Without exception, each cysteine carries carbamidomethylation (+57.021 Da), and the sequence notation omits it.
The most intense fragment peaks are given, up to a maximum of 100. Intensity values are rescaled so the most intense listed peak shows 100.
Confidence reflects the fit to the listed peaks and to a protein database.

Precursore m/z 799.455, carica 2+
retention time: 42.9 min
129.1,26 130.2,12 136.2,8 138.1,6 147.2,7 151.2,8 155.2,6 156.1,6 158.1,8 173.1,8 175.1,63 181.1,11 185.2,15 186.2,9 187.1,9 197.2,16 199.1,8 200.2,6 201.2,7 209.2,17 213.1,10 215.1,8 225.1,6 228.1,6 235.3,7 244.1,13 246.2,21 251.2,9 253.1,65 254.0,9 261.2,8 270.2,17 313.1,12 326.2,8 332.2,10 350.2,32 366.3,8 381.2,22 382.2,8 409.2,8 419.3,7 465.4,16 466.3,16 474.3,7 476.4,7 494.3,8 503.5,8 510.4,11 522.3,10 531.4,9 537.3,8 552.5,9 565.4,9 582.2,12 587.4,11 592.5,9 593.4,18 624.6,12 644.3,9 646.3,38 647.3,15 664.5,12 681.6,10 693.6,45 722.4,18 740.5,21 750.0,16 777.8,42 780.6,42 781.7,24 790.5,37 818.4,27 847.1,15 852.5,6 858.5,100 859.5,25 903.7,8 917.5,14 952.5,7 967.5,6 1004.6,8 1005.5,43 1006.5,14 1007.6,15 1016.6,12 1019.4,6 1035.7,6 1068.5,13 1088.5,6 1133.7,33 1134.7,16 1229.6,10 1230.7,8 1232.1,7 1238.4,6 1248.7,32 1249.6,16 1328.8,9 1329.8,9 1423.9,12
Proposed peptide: IRVNVVVPGTTATDR (confidence 0.99)
Modified residues: none; Elemental formula: C68H120N22O22; Calculated mass: 1596.8948 Da; Share of listed intensity explained: 28%; From protein: Short-chain dehydrogenase/reductase SDR (MSMEI_4026, I7GCW9); Protein's organism: Mycolicibacterium smegmatis; Neutral mass: 1596.895 Da
Fragment ions:
b2-NH3: 253.1
y1: 175.1
b7: 780.6
prec-H2O++: 790.5
y8: 818.4
b7 iso1: 781.7
b2: 270.2
b4-NH3: 466.3
b4-H2O: 465.4
y9: 917.5
b14: 1423.9
y10: 1016.6
b6-NH3 or y6: 664.5
b5: 582.2
y12: 1229.6
b6: 681.6
y13 iso1: 1329.8
y13: 1328.8
b5-NH3: 565.4
y1-NH3: 158.1
y12 iso1: 1230.7
b10: 1035.7

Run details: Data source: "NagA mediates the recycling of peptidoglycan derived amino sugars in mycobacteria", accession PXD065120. The origin of the sample is Mycolicibacterium smegmatis. Conditions of this sample: material: whole cells; medium: Middlebrook 7H9; time: mid-exponential phase (OD600 0.8); genotype: wild type. Peptides were produced with trypsin as the protease. Instrument = Orbitrap Fusion. Fragments were measured at unit resolution, so match them within 0.5 m/z.